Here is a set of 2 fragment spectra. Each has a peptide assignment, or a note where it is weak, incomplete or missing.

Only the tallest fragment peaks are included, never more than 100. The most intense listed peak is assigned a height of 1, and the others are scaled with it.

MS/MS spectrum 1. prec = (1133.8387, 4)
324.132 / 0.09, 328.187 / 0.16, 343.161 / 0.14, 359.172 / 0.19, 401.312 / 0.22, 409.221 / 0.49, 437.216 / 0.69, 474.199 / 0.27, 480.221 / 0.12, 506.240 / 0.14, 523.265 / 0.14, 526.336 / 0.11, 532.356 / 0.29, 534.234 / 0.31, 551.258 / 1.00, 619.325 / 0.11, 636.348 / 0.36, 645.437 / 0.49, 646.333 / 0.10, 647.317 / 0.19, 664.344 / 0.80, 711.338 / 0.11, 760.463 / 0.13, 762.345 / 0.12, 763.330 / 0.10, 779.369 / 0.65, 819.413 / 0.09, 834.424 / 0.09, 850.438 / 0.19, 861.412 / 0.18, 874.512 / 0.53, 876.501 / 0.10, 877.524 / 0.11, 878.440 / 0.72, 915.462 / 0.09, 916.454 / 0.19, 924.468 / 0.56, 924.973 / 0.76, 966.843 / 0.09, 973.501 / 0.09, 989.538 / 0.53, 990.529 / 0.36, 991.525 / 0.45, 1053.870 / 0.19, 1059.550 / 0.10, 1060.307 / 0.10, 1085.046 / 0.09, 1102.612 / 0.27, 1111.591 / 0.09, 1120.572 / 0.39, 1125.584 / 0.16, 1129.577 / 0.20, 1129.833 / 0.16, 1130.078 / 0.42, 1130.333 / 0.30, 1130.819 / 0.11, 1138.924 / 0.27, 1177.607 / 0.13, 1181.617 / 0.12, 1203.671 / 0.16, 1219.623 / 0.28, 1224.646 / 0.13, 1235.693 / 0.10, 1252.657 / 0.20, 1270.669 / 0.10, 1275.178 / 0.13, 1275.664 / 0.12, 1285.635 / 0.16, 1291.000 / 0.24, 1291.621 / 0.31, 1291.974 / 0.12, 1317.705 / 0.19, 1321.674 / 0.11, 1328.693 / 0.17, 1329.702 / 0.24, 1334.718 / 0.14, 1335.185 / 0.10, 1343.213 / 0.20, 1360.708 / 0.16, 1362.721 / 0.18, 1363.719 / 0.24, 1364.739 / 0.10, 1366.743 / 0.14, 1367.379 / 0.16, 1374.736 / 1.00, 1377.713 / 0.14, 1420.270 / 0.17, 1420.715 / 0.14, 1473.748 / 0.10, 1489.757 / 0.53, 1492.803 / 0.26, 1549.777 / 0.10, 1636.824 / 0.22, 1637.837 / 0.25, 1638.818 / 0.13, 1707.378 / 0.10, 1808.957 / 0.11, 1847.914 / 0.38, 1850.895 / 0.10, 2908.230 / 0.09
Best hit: LGEHNIDVLEGNEQFINAAKIITHPNFNGNTLDNDIM(+57.02)LIK (prob. 15%); alternatively LGEHNIDVLEGNEQFINAAKIITH(+57.02)PNFNGNTLDNDIMLIK (prob. 5%); alternatively LGEHNIDVLEGNEQFINAAK(+57.02)IITHPNFNGNTLDNDIMLIK (prob. 5%); alternatively LGEHNIDVLEGNEQFINAAKIITHPNFNGNTLDND(+57.02)IMLIK (prob. 5%)
The fragments leave the site open.
Precursor neutral mass: 4531.326 Da
Peaks accounted for (best match): 324.132 [internal GEH] | 328.187 [internal IDV] | 343.161 [internal NID] | 359.172 [internal PNF] | 409.221 [a4] | 437.216 [b4] | 480.221 [internal HNID] | 523.265 [a5] | 534.234 [b5-NH3] | 551.258 [b5] | 636.348 [a6] | 646.333 [b6-H2O] | 647.317 [b6-NH3] | 664.344 [b6] | 762.345 [b7-NH3] | 779.369 [b7] | 861.412 [b8-NH3] | 878.440 [b8] | 973.501 [b9-H2O] | 991.525 [b9] | 1120.572 [b10] | 1129.577 [precursor-NH3++++] | 1129.833 [precursor-NH3++++ isotope] | 1130.078 [precursor-NH3++++ 2nd isotope] | 1130.333 [precursor-NH3++++ 3rd isotope] | 1177.607 [b11] | 1291.621 [b12] | 1328.693 [y11-H2O] | 1329.702 [y11-H2O isotope] | 1362.721 [y24++] | 1377.713 [b25++] | 1473.748 [y39+++] | 1492.803 [y26++]

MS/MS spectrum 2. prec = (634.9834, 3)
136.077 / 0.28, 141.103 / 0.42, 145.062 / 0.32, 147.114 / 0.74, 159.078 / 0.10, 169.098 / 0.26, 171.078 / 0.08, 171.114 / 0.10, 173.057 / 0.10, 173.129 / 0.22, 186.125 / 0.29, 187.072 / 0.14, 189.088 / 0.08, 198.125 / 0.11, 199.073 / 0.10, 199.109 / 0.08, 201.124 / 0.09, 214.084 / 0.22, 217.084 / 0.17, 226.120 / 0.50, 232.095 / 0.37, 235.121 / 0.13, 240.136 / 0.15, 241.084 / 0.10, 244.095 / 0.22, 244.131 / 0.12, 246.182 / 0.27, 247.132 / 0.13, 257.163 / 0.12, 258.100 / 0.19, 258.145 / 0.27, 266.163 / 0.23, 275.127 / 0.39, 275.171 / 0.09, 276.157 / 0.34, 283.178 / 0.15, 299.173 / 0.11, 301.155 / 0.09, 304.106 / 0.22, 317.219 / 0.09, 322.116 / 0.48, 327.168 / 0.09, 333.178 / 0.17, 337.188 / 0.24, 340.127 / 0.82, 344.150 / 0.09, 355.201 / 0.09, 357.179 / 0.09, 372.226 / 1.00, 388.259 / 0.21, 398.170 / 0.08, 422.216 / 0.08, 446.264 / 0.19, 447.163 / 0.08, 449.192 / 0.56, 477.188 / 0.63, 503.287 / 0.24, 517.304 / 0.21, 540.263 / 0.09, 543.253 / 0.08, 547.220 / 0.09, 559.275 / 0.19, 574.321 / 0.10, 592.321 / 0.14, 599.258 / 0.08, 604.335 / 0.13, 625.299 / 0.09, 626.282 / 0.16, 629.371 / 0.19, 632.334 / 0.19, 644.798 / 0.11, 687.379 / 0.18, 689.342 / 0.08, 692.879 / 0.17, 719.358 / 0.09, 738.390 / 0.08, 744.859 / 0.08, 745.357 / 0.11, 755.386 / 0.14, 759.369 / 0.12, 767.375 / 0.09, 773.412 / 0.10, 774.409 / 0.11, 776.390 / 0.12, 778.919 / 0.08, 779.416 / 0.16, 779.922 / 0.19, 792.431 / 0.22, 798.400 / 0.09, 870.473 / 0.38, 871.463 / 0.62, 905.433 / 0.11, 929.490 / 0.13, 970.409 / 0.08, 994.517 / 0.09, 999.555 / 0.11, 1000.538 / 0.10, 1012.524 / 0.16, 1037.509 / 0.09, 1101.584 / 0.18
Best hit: no reliable match
Precursor neutral mass: 1901.928 Da

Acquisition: The sample originates from Homo sapiens. Digestion was done with trypsin. Mass spectrometer: Q Exactive. Fragmentation method: HCD.